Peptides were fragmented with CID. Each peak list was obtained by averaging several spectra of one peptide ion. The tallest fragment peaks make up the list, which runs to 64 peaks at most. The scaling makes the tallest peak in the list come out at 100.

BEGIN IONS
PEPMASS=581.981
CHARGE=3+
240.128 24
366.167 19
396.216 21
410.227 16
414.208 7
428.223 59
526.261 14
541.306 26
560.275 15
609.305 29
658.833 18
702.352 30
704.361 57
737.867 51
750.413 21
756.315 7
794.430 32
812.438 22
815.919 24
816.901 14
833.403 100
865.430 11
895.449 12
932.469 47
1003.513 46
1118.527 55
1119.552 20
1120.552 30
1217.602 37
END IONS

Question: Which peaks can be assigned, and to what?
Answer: 428.223 [y4], 541.306 [y5 +L], 704.361 [y6 +Y], 833.403 [y7 +E], 932.469 [y8 +V], 1003.513 [y9 +A], 1118.527 [y10 +D], 1217.602 [y11 +V], 609.305 [y11²⁺], 658.833 [y12²⁺ +V], 702.352 [y13²⁺ +S], 737.867 [y14²⁺ +A], 815.919 [y16²⁺ +GV], 812.438 [b9], 410.227 [b5-H2O], 794.430 [b9-H2O], 414.208 [YLH internal]

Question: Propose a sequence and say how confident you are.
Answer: LGVASVVDAVEYLHSGK [almost certain]

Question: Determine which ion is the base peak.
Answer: m/z 833.403 = y7; the last 7 residues (EYLHSGK), charge 1+.